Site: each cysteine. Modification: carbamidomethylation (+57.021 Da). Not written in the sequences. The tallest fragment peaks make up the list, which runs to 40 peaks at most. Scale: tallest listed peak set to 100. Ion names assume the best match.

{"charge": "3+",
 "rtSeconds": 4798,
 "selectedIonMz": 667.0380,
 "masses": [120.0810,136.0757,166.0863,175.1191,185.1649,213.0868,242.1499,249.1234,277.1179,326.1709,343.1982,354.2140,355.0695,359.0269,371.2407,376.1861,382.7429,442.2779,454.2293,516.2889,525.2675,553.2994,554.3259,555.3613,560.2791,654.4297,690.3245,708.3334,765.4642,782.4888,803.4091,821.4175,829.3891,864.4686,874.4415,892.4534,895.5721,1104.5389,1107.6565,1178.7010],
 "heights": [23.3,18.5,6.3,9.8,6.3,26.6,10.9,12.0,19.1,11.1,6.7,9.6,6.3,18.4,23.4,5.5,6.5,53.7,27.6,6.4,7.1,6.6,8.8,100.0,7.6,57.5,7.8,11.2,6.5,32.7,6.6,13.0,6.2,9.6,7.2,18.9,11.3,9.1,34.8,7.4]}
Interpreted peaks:
ion	m/z
y1 +R	175.1191
y3 +PV	371.2407
y4 +A	442.2779
y5 +I	555.3613
y6 +V	654.4297
y7 +Q	782.4888
y8 +L	895.5721
y10 +PD	1107.6565
y10++	554.3259
y11 +A	1178.7010
b2 +FE	277.1179
b3 +V	376.1861
b7	708.3334
b8 +L	821.4175
b9 +A	892.4534
b11 +PD	1104.5389
y3-NH3	354.2140
y7-NH3	765.4642
b7-H2O	690.3245
b8-H2O	803.4091
b9-H2O	874.4415
a2	249.1234
int PD	213.0868
int LQ	242.1499
int PDL	326.1709
int PDLQ	454.2293
int PDLQV	553.2994
immonium F	120.0810
Interpretation: FEVGFGALAPDLQVIAPVR
Probability correct: 99%
Other candidates: none in contention
Modifications: none
Monoisotopic mass: 1998.0938 Da
Precursor mass error: -0.8 ppm
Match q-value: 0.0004
Observed mass: 1998.092 Da
Stretches of unproven order: F1-E2, G4-A7, P10-D11, P17-V18

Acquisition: Digested with trypsin. These are HCD spectra acquired on Q Exactive.